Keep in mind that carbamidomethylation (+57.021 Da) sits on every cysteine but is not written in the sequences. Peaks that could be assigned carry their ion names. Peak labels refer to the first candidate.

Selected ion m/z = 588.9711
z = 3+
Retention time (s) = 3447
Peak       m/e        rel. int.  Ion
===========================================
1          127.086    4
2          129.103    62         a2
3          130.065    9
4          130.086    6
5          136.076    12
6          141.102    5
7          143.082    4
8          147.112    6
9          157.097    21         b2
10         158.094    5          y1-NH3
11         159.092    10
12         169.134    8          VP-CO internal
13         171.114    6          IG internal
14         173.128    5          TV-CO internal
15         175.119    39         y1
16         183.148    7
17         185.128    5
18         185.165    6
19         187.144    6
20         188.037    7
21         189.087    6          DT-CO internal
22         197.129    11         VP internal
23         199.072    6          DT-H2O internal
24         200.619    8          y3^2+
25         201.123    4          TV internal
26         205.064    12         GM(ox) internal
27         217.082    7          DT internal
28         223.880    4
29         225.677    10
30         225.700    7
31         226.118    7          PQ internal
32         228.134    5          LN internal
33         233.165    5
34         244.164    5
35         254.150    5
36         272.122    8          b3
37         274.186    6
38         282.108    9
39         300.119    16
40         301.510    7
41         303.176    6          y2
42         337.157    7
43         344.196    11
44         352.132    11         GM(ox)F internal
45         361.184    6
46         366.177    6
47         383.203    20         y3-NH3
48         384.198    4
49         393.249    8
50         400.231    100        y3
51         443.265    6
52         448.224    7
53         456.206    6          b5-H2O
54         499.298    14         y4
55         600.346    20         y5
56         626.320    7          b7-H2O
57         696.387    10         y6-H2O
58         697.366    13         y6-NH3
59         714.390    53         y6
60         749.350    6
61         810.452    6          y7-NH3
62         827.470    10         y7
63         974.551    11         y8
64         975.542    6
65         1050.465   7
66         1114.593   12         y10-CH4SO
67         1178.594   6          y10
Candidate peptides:
1) GVDTTIGM(ox)FLNTVPQR (0.99)
PTMs: oxidation on M8
Elemental formula: C76H125N21O25S
Calculated mass: 1763.8876 Da
Error: +2.2 ppm
Bonds covered: 11 of 15
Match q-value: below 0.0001
Neutral mass: 1763.891 Da

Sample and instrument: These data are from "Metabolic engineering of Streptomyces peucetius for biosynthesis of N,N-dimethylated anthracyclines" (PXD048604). Derived from Streptomyces peucetius subsp. caesius. Enzyme: trypsin. Mass spectrometer: Q Exactive HF. Fragmentation method: HCD.